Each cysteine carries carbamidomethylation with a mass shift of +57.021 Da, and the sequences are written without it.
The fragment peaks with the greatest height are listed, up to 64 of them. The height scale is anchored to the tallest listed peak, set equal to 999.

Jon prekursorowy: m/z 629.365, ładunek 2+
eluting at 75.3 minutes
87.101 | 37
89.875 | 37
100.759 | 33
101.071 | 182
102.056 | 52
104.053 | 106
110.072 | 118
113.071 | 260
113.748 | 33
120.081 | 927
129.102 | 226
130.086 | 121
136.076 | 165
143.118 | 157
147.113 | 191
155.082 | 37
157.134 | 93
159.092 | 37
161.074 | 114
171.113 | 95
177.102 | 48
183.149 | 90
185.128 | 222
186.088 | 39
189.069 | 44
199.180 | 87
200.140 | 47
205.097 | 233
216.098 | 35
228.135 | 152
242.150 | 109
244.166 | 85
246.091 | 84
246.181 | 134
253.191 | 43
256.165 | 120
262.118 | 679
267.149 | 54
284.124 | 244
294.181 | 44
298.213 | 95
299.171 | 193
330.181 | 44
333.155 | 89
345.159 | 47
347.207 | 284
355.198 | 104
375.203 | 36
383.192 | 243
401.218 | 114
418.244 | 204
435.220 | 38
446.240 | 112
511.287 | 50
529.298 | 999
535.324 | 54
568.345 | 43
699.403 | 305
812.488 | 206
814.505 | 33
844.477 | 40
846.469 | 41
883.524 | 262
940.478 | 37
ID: FGGLAIAVPGEVK
Reliability: 99%
PTMs: none
Formula: C59H96N14O16
Share of listed intensity explained: 74%
Observed mass: 1256.715 Da
Residues the ladder does not order: F1-G2, A7-V8, P9-E11
Ion assignments: y5 = 529.298, immonium F = 120.081, b3 = 262.118, y7 = 699.403, a4 = 347.207, y9 = 883.524, internal-PGE = 284.124, internal-VPGE = 383.192, b2 = 205.097, y1-H2O = 129.102, internal-LA = 185.128, y8 = 812.488, a5 = 418.244, internal-GGLA = 299.171, y1 = 147.113, internal-GL-CO = 143.118, internal-GGL = 228.135, y2 = 246.181, y1-NH3 = 130.086, internal-AIA = 256.165, b5 = 446.240, internal-GLA = 242.150, internal-GL = 171.113, internal-LAI = 298.213, internal-LA-CO = 157.134, immonium E = 102.056, y5-H2O = 511.287, a2 = 177.102, internal-PG = 155.082, b4 = 375.203

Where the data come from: The digesting enzyme was trypsin. Data acquired on Q Exactive.